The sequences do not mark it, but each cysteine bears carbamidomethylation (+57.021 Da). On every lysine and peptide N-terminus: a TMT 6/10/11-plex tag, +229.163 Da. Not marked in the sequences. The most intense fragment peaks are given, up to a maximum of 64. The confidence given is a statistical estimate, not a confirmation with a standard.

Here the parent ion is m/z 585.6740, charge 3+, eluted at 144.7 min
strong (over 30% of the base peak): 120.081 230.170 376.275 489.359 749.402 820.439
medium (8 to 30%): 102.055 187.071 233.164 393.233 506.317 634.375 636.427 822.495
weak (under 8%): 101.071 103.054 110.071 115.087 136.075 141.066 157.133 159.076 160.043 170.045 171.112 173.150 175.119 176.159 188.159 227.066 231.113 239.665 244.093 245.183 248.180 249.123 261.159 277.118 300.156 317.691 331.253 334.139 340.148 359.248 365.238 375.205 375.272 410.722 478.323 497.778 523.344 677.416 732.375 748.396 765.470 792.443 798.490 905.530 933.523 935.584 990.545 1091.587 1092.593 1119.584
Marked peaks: 376.275 is y1 +K, 489.359 is y2 +I, 245.183 is y2++, 636.427 is y3 +F, 765.470 is y4 +E, 822.495 is y5 +G, 935.584 is y6 +L, 393.233 is b1 +Y, 506.317 is b2 +L, 634.375 is b3 +Q, 749.402 is b4 +D, 820.439 is b5 +A, 933.523 is b6 +L, 990.545 is b7 +G, 1119.584 is b8 +E, 359.248 is y1-NH3, 732.375 is b4-NH3, 365.238 is a1, 478.323 is a2, 792.443 is a5, 905.530 is a6, 1091.587 is a8, 159.076 is int DA-CO, 171.112 is int LG, 187.071 is int DA, 233.164 is int FI-CO, 244.093 is int QD, 249.123 is int EF-CO, 261.159 is int FI, 277.118 is int EF, 300.156 is int DAL, 334.139 is int GEF, 101.071 is imm. Q, 102.055 is imm. E, 120.081 is imm. F, 136.075 is imm. Y, 230.170 is whole tag, 1092.593 is a8 isotope
Ranking: {"YLQDALGEFIK": 0.99}
Chemical formula: C77[13C]8H133N15[15N]2O22 | Calculated mass: 1754.0020 Da | Precursor error: -1.1 ppm | Bond coverage: 10 of 10 | Organism: Mus musculus | Observed mass: 1754.000 Da | Residues whose order the peaks leave open: none

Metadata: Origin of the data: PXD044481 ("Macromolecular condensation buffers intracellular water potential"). Source species: Mus musculus. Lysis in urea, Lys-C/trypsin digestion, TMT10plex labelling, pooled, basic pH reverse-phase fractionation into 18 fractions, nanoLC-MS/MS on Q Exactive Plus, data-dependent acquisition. Conditions of this sample: material: primary lung fibroblasts; tmt channels: control, hypoosmotic, hyperosmotic, low temperature, high temperature (duplicates) mixed in one run. Protein digestion was performed with trypsin. Ions fragmented via HCD.